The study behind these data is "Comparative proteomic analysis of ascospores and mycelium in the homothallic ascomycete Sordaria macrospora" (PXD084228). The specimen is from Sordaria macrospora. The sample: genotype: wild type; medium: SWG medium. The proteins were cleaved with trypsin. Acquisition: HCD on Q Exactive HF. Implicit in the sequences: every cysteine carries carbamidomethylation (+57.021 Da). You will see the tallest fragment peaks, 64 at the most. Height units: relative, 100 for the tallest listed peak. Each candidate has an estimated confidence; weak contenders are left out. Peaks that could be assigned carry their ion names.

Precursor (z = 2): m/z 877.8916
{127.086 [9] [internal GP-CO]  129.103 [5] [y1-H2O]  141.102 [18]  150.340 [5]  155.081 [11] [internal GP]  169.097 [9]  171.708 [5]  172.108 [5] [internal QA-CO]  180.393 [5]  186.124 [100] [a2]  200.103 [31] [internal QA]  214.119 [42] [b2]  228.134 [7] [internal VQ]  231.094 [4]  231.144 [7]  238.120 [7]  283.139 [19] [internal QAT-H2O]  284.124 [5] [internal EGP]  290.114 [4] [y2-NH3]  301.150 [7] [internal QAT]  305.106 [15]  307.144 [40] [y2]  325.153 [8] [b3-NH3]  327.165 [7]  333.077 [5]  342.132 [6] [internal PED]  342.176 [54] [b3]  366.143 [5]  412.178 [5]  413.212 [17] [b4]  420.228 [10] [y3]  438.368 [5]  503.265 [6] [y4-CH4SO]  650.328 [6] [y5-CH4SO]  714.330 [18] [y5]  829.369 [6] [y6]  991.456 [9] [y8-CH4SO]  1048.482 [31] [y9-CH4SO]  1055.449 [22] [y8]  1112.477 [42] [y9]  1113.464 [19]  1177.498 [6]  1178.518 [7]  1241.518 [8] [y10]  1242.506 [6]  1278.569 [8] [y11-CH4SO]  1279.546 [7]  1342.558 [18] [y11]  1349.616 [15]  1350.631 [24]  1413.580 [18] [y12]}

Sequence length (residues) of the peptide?
A total of 15 residues.

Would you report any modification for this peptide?
Affirmative: oxidation on M12.

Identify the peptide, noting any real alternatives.
  NVQATEGPEDFM[+15.9949]ICK (prob. 0.99)

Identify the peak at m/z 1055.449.
m/z 1055.449 is y8: the last 8 residues (PEDFMICK), charge 1+.

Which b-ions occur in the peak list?
b2, b3 and b4.